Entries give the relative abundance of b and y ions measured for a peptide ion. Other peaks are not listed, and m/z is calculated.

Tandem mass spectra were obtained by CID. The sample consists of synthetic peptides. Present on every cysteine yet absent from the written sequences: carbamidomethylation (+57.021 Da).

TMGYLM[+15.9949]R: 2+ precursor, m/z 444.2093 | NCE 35
(175.119 : 0.090) [y1]
(233.095 : 0.280) [b2]
(290.117 : 0.060) [b3]
(299.655 : 0.010) [y4^2+]
(322.154 : 0.050) [y2]
(328.165 : 0.020) [y5^2+]
(393.685 : 0.060) [y6^2+]
(435.238 : 1.000) [y3]
(453.180 : 0.030) [b4]
(566.264 : 0.030) [b5]
(598.302 : 0.130) [y4]
(655.323 : 0.990) [y5]
(713.300 : 0.040) [b6]
(786.364 : 0.010) [y6]

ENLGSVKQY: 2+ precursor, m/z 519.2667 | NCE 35
(182.081 : 0.520) [y1]
(244.093 : 0.140) [b2]
(310.140 : 0.240) [y2]
(312.671 : 0.040) [y5^2+]
(357.177 : 0.120) [b3]
(364.701 : 0.040) [b7^2+]
(397.724 : 0.120) [y7^2+]
(414.198 : 0.100) [b4]
(428.730 : 0.220) [b8^2+]
(438.235 : 0.720) [y3]
(454.745 : 0.100) [y8^2+]
(501.230 : 1.000) [b5]
(537.303 : 0.280) [y4]
(600.299 : 0.100) [b6]
(624.335 : 0.180) [y5]
(681.357 : 0.560) [y6]
(728.394 : 0.180) [b7]
(794.441 : 0.240) [y7]
(856.452 : 0.400) [b8]

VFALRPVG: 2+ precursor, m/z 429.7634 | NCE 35
(247.144 : 0.420) [b2]
(272.160 : 0.050) [y3]
(318.181 : 0.140) [b3]
(380.229 : 0.060) [y7^2+]
(392.247 : 0.070) [b7^2+]
(541.346 : 0.180) [y5]
(587.366 : 0.050) [b5]
(612.383 : 1.000) [y6]
(759.451 : 0.050) [y7]

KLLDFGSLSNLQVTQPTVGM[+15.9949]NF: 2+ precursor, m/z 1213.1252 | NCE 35
(427.165 : 0.020) [y3]
(470.297 : 0.020) [b4]
(484.186 : 0.090) [y4]
(583.254 : 0.060) [y5]
(617.366 : 0.030) [b5]
(674.387 : 0.010) [b6]
(684.302 : 0.020) [y6]
(761.419 : 0.020) [b7]
(781.355 : 1.000) [y7]
(874.503 : 0.100) [b8]
(909.413 : 0.110) [y8]
(961.535 : 0.050) [b9]
(971.536 : 0.030) [b18^2+]
(1000.047 : 0.010) [b19^2+]
(1010.461 : 0.190) [y9]
(1073.564 : 0.050) [b20^2+]
(1075.578 : 0.070) [b10]
(1109.530 : 0.110) [y10]
(1130.586 : 0.070) [b21^2+]
(1188.662 : 0.180) [b11]
(1237.588 : 0.060) [y11]
(1316.721 : 0.200) [b12]
(1350.672 : 0.030) [y12]
(1415.789 : 0.380) [b13]
(1464.715 : 0.020) [y13]
(1516.837 : 0.200) [b14]
(1551.747 : 0.050) [y14]
(1644.896 : 0.800) [b15]
(1664.831 : 0.010) [y15]
(1808.885 : 0.020) [y17]
(1842.996 : 0.040) [b17]
(1942.064 : 0.160) [b18]
(1955.953 : 0.020) [y18]
(1999.086 : 0.010) [b19]

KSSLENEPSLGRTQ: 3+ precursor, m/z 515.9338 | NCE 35
(147.076 : 0.030) [y1]
(216.134 : 0.020) [b2]
(248.124 : 0.020) [y2]
(287.669 : 0.120) [y5^2+]
(330.172 : 0.020) [b6^2+]
(331.185 : 0.020) [y6^2+]
(379.711 : 0.890) [y7^2+]
(394.693 : 0.180) [b7^2+]
(404.225 : 0.040) [y3]
(416.250 : 0.060) [b4]
(443.219 : 0.160) [b8^2+]
(444.233 : 0.040) [y8^2+]
(461.247 : 1.000) [y4]
(486.735 : 0.210) [b9^2+]
(501.254 : 0.050) [y9^2+]
(543.277 : 0.450) [b10^2+]
(545.293 : 0.090) [b5]
(565.775 : 0.030) [y10^2+]
(571.788 : 0.030) [b11^2+]
(574.331 : 0.190) [y5]
(649.839 : 0.070) [b12^2+]
(659.336 : 0.110) [b6]
(661.363 : 0.140) [y6]
(665.833 : 0.020) [y12^2+]
(700.362 : 0.300) [b13^2+]
(709.350 : 0.030) [y13^2+]
(758.416 : 0.130) [y7]
(788.378 : 0.540) [b7]
(885.431 : 0.090) [b8]
(972.463 : 0.070) [b9]

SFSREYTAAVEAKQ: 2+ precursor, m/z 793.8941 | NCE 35
(275.171 : 0.100) [y2]
(346.208 : 0.170) [y3]
(436.201 : 0.010) [b7^2+]
(471.719 : 0.040) [b8^2+]
(475.251 : 0.130) [y4]
(478.241 : 0.030) [b4]
(507.238 : 0.110) [b9^2+]
(556.772 : 0.120) [b10^2+]
(574.320 : 0.140) [y5]
(607.283 : 0.120) [b5]
(621.293 : 0.110) [b11^2+]
(633.328 : 0.040) [y11^2+]
(645.357 : 0.100) [y6]
(656.812 : 0.060) [b12^2+]
(676.844 : 0.040) [y12^2+]
(716.394 : 0.080) [y7]
(720.859 : 0.160) [b13^2+]
(750.378 : 0.030) [y13^2+]
(770.347 : 0.180) [b6]
(817.441 : 0.050) [y8]
(871.394 : 0.130) [b7]
(942.432 : 0.240) [b8]
(980.505 : 0.060) [y9]
(1013.469 : 0.490) [b9]
(1109.547 : 0.030) [y10]
(1112.537 : 0.820) [b10]
(1241.580 : 0.950) [b11]
(1312.617 : 1.000) [b12]
(1440.712 : 0.280) [b13]

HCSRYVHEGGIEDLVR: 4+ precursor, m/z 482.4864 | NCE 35
(175.119 : 0.167) [y1]
(274.187 : 0.250) [y2]
(314.145 : 0.042) [b7^3+]
(357.159 : 0.167) [b8^3+]
(372.716 : 0.062) [y6^2+]
(376.166 : 0.354) [b9^3+]
(385.129 : 0.021) [b3]
(387.271 : 0.292) [y3]
(395.174 : 0.500) [b10^3+]
(402.185 : 0.021) [b6^2+]
(408.551 : 0.042) [y11^3+]
(432.868 : 0.458) [b11^3+]
(470.714 : 0.708) [b7^2+]
(475.882 : 0.875) [b12^3+]
(494.259 : 0.042) [y9^2+]
(502.298 : 0.750) [y4]
(514.225 : 0.250) [b13^3+]
(514.939 : 0.458) [y13^3+]
(535.235 : 0.146) [b8^2+]
(543.950 : 0.021) [y14^3+]
(551.919 : 0.021) [b14^3+]
(563.746 : 0.125) [b9^2+]
(584.942 : 0.042) [b15^3+]
(592.257 : 1.000) [b10^2+]
(597.293 : 0.146) [y15^3+]
(631.341 : 0.958) [y5]
(648.799 : 0.625) [b11^2+]
(704.293 : 0.021) [b5]
(713.320 : 0.125) [b12^2+]
(744.425 : 0.042) [y6]
(770.833 : 0.229) [b13^2+]
(771.905 : 0.083) [y13^2+]
(801.446 : 0.062) [y7]
(803.362 : 0.042) [b6]
(827.376 : 0.042) [b14^2+]
(858.468 : 0.042) [y8]

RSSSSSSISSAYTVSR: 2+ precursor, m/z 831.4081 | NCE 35
(244.140 : 0.054) [b2]
(262.151 : 0.054) [y2]
(331.172 : 0.081) [b3]
(361.219 : 0.054) [y3]
(396.696 : 0.054) [b8^2+]
(418.204 : 0.135) [b4]
(435.719 : 0.081) [y8^2+]
(440.212 : 0.081) [b9^2+]
(462.267 : 0.135) [y4]
(483.728 : 0.162) [b10^2+]
(492.261 : 0.108) [y9^2+]
(505.237 : 0.135) [b5]
(519.247 : 0.054) [b11^2+]
(535.777 : 0.054) [y10^2+]
(592.269 : 0.216) [b6]
(600.778 : 0.135) [b12^2+]
(622.810 : 0.054) [y12^2+]
(625.330 : 0.189) [y5]
(651.302 : 0.297) [b13^2+]
(666.326 : 0.135) [y13^2+]
(679.301 : 0.270) [b7]
(696.367 : 0.216) [y6]
(700.836 : 0.081) [b14^2+]
(709.842 : 0.135) [y14^2+]
(744.352 : 0.216) [b15^2+]
(753.358 : 0.162) [y15^2+]
(783.400 : 0.378) [y7]
(792.385 : 1.000) [b8]
(870.432 : 0.432) [y8]
(879.417 : 0.189) [b9]
(966.449 : 0.270) [b10]
(983.516 : 0.189) [y9]
(1037.486 : 0.729) [b11]
(1070.548 : 0.324) [y10]
(1157.580 : 0.378) [y11]
(1200.549 : 0.541) [b12]
(1244.612 : 0.216) [y12]
(1301.597 : 0.297) [b13]
(1331.644 : 0.162) [y13]
(1400.665 : 0.378) [b14]
(1418.676 : 0.270) [y14]
(1487.697 : 0.514) [b15]
(1505.708 : 0.648) [y15]

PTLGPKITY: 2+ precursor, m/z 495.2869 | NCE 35
(182.081 : 0.600) [y1]
(199.108 : 0.300) [b2]
(283.129 : 0.670) [y2]
(297.684 : 0.020) [b6^2+]
(311.184 : 0.020) [y5^2+]
(312.192 : 0.090) [b3]
(339.695 : 0.080) [y6^2+]
(354.226 : 0.040) [b7^2+]
(369.213 : 0.140) [b4]
(396.213 : 0.210) [y3]
(404.750 : 0.530) [b8^2+]
(446.761 : 0.020) [y8^2+]
(466.266 : 0.020) [b5]
(524.308 : 0.030) [y4]
(594.361 : 0.170) [b6]
(621.361 : 0.420) [y5]
(678.382 : 0.710) [y6]
(707.445 : 0.580) [b7]
(791.466 : 1.000) [y7]
(808.493 : 0.950) [b8]
(892.514 : 0.210) [y8]

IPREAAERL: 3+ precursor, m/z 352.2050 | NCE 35
(284.166 : 0.010) [b5^2+]
(417.246 : 0.020) [y3]
(422.735 : 0.030) [y7^2+]
(471.262 : 1.000) [y8^2+]
(488.283 : 0.010) [y4]

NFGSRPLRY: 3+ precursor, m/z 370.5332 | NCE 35
(182.081 : 0.020) [y1]
(262.119 : 0.120) [b2]
(274.663 : 0.040) [y4^2+]
(281.640 : 0.020) [b5^2+]
(330.167 : 0.080) [b6^2+]
(338.182 : 0.090) [y2]
(352.714 : 0.020) [y5^2+]
(396.230 : 0.060) [y6^2+]
(424.741 : 1.000) [y7^2+]
(464.759 : 0.020) [b8^2+]
(498.275 : 0.100) [y8^2+]
(548.319 : 0.020) [y4]